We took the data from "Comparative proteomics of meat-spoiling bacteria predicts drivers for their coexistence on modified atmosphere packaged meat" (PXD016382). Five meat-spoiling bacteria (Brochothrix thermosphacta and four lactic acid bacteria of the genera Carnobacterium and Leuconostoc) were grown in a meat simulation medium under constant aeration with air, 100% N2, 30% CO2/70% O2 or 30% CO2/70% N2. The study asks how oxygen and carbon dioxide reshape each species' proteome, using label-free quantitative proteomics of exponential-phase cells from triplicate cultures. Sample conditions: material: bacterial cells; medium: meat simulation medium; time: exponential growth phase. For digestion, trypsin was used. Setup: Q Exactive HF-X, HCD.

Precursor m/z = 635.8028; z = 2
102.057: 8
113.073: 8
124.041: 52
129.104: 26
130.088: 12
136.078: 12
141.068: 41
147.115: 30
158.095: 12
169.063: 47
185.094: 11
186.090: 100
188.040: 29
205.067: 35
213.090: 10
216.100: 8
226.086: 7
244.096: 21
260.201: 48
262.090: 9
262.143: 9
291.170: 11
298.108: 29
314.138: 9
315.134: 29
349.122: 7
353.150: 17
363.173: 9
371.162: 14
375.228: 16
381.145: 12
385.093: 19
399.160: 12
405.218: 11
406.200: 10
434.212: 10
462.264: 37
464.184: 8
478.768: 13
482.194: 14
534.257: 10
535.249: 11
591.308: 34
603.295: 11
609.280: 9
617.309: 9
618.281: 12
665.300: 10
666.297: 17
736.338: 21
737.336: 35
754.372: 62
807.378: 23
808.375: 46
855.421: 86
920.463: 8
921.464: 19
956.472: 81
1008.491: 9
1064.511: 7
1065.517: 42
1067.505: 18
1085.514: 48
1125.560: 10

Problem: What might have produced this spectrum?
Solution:
* ANETTYESDLK	0.99

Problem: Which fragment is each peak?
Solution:
- imm(E), 102.057
- y1-H2O, 129.104
- y1-NH3, 130.088
- imm(Y), 136.078
- y1, 147.115
- a2, 158.095
- b2-NH3, 169.063
- b2, 186.090
- internal NE-CO, 216.100
- internal NE-H2O, 226.086
- internal NE, 244.096
- y2, 260.201
- b3-NH3, 298.108
- b3, 315.134
- y3, 375.228
- b4-NH3, 399.160
- y4, 462.264
- y9-H2O^2, 534.257
- y5, 591.308
- y6, 754.372
- y7, 855.421
- y8, 956.472
- y9-H2O, 1067.505
- y9, 1085.514
Further peaks fit a co-eluting peptide: GM[Oxidation]GSLAAMENGSK (2+), giving b2 205.067, b3 262.090, y3 291.170, b4 349.122, y4 405.218, y6 665.300, y7 736.338, y8 807.378, y9 920.463